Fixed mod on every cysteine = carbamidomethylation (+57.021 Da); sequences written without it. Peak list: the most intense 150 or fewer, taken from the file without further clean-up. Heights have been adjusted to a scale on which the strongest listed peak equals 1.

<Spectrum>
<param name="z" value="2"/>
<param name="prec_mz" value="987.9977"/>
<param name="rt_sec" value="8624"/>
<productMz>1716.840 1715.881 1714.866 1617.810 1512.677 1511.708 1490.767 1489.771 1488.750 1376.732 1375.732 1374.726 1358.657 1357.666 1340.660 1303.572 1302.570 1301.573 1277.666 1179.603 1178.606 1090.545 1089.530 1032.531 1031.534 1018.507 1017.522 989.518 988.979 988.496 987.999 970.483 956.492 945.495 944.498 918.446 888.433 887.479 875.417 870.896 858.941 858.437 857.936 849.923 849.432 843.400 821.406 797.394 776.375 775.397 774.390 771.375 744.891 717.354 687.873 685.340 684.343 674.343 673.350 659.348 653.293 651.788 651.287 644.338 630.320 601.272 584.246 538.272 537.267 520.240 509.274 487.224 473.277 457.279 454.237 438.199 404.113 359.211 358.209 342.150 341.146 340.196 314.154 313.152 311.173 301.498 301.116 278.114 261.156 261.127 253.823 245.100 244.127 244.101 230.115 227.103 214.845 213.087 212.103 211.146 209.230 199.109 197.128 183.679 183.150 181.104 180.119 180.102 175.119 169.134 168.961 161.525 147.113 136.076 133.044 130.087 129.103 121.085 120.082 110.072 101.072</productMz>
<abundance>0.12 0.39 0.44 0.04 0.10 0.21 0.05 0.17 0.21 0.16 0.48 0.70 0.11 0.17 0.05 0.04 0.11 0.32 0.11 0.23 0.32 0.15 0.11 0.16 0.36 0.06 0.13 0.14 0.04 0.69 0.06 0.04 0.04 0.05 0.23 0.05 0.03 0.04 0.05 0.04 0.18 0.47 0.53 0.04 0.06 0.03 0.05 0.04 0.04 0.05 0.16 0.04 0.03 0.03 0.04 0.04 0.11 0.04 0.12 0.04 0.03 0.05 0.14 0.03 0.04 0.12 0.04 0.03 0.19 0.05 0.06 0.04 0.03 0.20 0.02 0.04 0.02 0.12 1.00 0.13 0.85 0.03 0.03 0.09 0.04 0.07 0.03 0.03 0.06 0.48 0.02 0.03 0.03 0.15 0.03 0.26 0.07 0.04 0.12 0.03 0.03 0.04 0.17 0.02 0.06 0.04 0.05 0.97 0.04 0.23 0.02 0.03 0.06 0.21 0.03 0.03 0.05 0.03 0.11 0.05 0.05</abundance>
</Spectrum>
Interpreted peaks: 120.08 [immonium F], 121.09 [immonium F 13C], 129.10 [y1-18], 130.09 [y1-17], 147.11 [y1], 197.13 [b2-64], 199.11 [internal PE-28], 212.10 [internal NP], 227.10 [internal PE], 244.13 [y2-17], 261.13 [b2], 261.16 [y2], 311.17 [internal NPV], 340.20 [y3-18], 341.15 [internal PEN], 342.15 [internal PEN 13C], 358.21 [y3], 359.21 [y3 13C], 438.20 [internal PENP], 457.28 [y4], 487.22 [b4], 537.27 [b5-64], 538.27 [b5-64 13C], 584.25 [b5-17], 601.27 [b5], 673.35 [y6], 687.87 [y13(2+)], 744.89 [y14(2+)], 774.39 [y7], 775.40 [y7 13C], 797.39 [b7], 849.43 [y16-17(2+)], 857.94 [y16(2+)], 858.44 [y16(2+) 13C], 858.94 [y16(2+) 13C2], 887.48 [y8], 944.50 [y9], 945.50 [y9 13C], 988.00 [prec(2+)], 1031.53 [y10], 1032.53 [y10 13C], 1178.61 [y11], 1179.60 [y11 13C], 1277.67 [y12], 1374.73 [y13], 1375.73 [y13 13C], 1376.73 [y13 13C2], 1488.75 [y14], 1617.81 [b15], 1714.87 [b16], 1715.88 [b16 13C]
Peptide matches:
1. LM(ox)PENPVFSGLTSEVPNK - 99%
Mods: oxidation on M2
Elemental formula: C87H139N21O29S
Monoisotopic mass: 1973.9768 Da
Precursor mass error: +2.0 ppm
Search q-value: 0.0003
From protein: E3 ubiquitin-protein ligase listerin (LTN1, E1C231)
Organism: Gallus gallus
Order not shown by the fragments: L1-M2, P3-E4, S13-E14

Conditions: Digest: trypsin. Tandem mass spectra were obtained on Q Exactive by means of HCD fragmentation.